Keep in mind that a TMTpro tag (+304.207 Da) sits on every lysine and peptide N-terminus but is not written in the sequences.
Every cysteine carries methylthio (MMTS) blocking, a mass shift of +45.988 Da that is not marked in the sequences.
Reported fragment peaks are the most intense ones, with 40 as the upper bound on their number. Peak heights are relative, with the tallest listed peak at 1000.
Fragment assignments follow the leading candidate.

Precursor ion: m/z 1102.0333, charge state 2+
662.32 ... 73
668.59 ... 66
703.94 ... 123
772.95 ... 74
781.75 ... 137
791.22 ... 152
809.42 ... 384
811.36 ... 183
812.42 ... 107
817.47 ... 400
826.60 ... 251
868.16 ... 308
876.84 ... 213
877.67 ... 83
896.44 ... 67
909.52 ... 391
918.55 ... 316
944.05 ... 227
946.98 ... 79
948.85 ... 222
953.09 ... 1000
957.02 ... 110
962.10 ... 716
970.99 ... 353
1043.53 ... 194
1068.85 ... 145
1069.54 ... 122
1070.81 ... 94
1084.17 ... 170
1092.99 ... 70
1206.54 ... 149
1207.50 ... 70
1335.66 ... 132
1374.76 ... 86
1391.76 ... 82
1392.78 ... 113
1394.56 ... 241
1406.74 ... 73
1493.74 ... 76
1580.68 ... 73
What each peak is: 1394.56 y13, 662.32 b3, 809.42 b4, 1043.53 b6, 1206.54 b7, 1335.66 b8, 668.59 b8 2+, 1406.74 b9, 703.94 b9 2+, 1493.74 b10, 1580.68 b11, 826.60 b12 2+, 970.99 b15 2+, 876.84 y16-H2O 2+ or b13 2+, 1092.99 prec-H2O 2+, 1207.50 b7 M+1
Best candidate: QQTFPHYEASSATTSPF
ID confidence: near certain
Lower-ranked matches: none
PTMs: only the fixed ones | Elemental formula: C93[13C]7H144N22[15N]2O32 | Calculated monoisotopic mass: 2202.0554 Da | Error: -1.5 ppm | Protein's organism: Homo sapiens | Peptide ends: one end was not made by the enzyme

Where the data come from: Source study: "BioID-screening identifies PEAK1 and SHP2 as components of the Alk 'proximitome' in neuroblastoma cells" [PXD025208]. Species sampled: Homo sapiens. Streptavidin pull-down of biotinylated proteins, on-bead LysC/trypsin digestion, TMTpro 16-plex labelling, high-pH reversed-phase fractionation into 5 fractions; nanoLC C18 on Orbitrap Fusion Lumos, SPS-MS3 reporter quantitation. Sample conditions: strain: neuroblastoma cell line expressing inducible ALK-BirA*; material: cells; extract: streptavidin pull-down of biotinylated proteins. Protease for the digest: trypsin. Acquisition details: instrument Orbitrap Fusion Lumos, fragmentation CID. Fragment masses are of low resolution, good to about 0.5 m/z.